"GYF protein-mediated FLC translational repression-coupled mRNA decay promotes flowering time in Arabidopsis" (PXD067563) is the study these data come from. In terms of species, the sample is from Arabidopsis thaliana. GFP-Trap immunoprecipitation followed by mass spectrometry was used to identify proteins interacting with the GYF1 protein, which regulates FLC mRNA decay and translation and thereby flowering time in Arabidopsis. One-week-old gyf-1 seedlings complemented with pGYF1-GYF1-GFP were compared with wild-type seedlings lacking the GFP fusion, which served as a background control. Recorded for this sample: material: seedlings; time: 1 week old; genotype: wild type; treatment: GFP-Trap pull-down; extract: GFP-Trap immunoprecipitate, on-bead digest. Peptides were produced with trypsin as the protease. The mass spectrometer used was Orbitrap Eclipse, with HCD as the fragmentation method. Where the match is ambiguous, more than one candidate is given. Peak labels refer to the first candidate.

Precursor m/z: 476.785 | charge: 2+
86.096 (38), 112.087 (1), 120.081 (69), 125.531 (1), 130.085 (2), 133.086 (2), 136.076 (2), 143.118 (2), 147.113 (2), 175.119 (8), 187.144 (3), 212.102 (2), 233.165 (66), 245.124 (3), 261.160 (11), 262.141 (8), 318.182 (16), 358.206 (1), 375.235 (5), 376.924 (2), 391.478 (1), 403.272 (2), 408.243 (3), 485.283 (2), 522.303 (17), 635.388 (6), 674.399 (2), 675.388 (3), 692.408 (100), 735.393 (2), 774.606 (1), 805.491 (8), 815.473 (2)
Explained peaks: 86.096 -> immonium L/I; 112.087 -> immonium R-NH3; 120.081 -> immonium F; 175.119 -> y1; 233.165 -> a2; 245.124 -> y2-NH3; 261.160 -> b2; 318.182 -> b3; 358.206 -> y3-NH3; 375.235 -> y3; 522.303 -> y4; 635.388 -> y5; 674.399 -> y6-H2O; 675.388 -> y6-NH3; 692.408 -> y6; 805.491 -> y7
Peptide call: FIGLFLSR
Estimated confidence: 99%
Chemical formula: C47H73N11O10; Calculated mass: 951.5542 Da; Matched intensity: 90%; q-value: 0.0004; Precursor neutral mass: 951.555 Da; Residues the ladder does not order: L6-S7